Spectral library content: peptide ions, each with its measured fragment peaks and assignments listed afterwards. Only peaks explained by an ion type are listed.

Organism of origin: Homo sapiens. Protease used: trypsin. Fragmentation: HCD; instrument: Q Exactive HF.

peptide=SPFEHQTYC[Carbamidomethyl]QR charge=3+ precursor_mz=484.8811
[101.0712,28] [Q immonium]
[102.0552,92] [E immonium]
[110.0714,100] [H immonium]
[120.0810,55] [F immonium]
[136.0757,68] [Y immonium]
[157.0970,61] [a2]
[175.1189,67] [y1]
[185.0916,40] [b2]
[303.1783,17] [y2]
[414.1783,21] [internal FEH]
[446.1842,22] [y3-NH3]
[463.2068,82] [y3]
[479.2028,14] [p-NH3+++]
[496.7234,37] [y7++]
[626.2683,64] [y4]
[634.7782,27] [y9++]
[683.3076,20] [y10++]
[727.3182,66] [y5]
[838.3570,17] [y6-NH3]
[855.3749,55] [y6]
[992.4462,17] [y7]
Est. probability: 99%

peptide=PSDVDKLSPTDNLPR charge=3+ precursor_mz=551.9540
[157.0968,34] [a2]
[158.0920,34] [y1-NH3]
[175.1187,100] [y1]
[185.0921,31] [b2]
[272.1723,29] [y2]
[300.1169,22] [b3]
[406.7155,30] [y7++]
[499.2995,36] [y4]
[514.2139,18] [b5]
[614.3237,29] [y5]
[715.3682,34] [y6]
[778.8959,28] [y14++]
[812.4263,98] [y7]
[899.4565,81] [y8]
[1012.5407,42] [y9]
Est. probability: 99%

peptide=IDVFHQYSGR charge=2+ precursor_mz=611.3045
[86.0968,100] [L/I immonium]
[101.0714,10] [Q immonium]
[110.0714,42] [H immonium]
[112.0869,5] [R-NH3 immonium]
[120.0809,49] [F immonium]
[136.0754,23] [Y immonium]
[158.0921,9] [y1-NH3]
[175.1190,23] [y1]
[201.1232,16] [a2]
[229.1178,31] [b2]
[232.1396,4] [y2]
[285.1335,14] [internal FH]
[292.1274,5] [internal QY]
[302.1453,6] [y3-NH3]
[319.1701,10] [y3]
[328.1862,18] [b3]
[374.1794,35] [y6++]
[384.2010,5] [internal VFH]
[447.7148,21] [y7++]
[482.2345,23] [y4]
[497.2482,21] [y8++]
[554.7608,21] [y9++]
[576.2588,10] [internal FHQY]
[602.7894,5] [p-NH3++]
[747.3514,49] [y6]
[894.4189,29] [y7]
[993.4937,9] [y8]
Est. probability: 99%